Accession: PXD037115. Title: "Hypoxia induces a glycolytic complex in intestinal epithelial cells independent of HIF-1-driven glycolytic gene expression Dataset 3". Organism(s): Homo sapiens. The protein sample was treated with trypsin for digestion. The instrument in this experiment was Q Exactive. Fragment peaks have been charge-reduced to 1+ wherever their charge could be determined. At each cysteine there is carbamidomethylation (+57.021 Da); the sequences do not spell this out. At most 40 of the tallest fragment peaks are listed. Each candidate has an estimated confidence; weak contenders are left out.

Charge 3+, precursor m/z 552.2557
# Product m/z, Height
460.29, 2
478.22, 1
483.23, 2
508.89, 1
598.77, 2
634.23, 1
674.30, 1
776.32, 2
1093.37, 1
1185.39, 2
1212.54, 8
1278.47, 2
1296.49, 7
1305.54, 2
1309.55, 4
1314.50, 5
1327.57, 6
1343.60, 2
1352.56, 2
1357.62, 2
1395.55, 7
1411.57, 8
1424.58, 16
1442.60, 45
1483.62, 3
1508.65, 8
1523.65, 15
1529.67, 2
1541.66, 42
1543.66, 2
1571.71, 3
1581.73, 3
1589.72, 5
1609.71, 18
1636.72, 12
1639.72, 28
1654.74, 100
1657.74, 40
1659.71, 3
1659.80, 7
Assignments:
- y8++, 478.22
- y10, 1212.54
- y11, 1327.57
- y12, 1442.60
- y13, 1541.66
- b13, 1508.65
- y12-H2O, 1424.58
- y13-H2O, 1523.65
- prec, 1654.74
Candidate: IVDDWANDGWGLKK plus a calcium ion in place of two protons (+37.947 Da), site not determined
Match confidence: 0.40
Next best: something else (0.60)